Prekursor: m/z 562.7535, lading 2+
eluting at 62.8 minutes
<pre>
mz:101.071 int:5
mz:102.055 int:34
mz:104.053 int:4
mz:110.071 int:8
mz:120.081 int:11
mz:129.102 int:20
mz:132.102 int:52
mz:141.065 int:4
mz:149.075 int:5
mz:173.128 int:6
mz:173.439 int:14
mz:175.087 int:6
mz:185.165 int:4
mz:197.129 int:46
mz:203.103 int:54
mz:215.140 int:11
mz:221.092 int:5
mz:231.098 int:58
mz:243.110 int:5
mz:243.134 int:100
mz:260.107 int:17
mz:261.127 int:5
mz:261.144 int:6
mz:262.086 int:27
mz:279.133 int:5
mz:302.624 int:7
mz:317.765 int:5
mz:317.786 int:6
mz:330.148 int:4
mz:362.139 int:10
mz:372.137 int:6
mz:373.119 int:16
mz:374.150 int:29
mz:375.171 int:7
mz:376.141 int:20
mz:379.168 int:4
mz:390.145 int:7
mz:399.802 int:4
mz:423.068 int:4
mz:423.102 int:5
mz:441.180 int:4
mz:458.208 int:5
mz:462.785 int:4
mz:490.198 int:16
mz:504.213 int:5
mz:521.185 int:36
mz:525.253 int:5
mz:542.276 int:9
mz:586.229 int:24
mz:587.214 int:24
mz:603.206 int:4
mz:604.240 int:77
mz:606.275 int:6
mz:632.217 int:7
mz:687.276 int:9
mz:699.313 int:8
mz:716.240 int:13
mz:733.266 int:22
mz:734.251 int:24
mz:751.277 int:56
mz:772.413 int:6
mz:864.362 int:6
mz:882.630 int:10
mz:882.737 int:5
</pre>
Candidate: TEMQNM(ox)IEL, 99%
PTMs: oxidation on M6
Formula: C45H77N11O18S2
Calculated monoisotopic mass: 1123.4889 Da
Mass error: +3.1 ppm
Share of listed intensity explained: 70%
Bonds covered: 7 of 8
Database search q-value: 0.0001
Observed mass: 1123.492 Da
Matched peaks: imm Q 101.071, imm E 102.055, imm M 104.053, y1 132.102, a2 203.103, b2 231.098, internal QN 243.110, y2-H2O 243.134, internal MQ 260.107, internal M(ox)I 261.127, y2 261.144, internal NM(ox) 262.086, b3 362.139, internal MQN 374.150, internal NM(ox)I 375.171, internal QNM(ox) 390.145, b4 490.198, internal NM(ox)IE 504.213, internal MQNM(ox) 521.185, b5-H2O 586.229, b5-NH3 587.214, b5 604.240, b6-CH4SO 687.276, b6-H2O 733.266, b6-NH3 734.251, b6 751.277, b7 864.362

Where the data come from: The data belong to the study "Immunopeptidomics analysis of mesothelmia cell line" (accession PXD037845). Taxonomy: Homo sapiens. These are peptides measured without any protease digest. Which instrument? Orbitrap Fusion.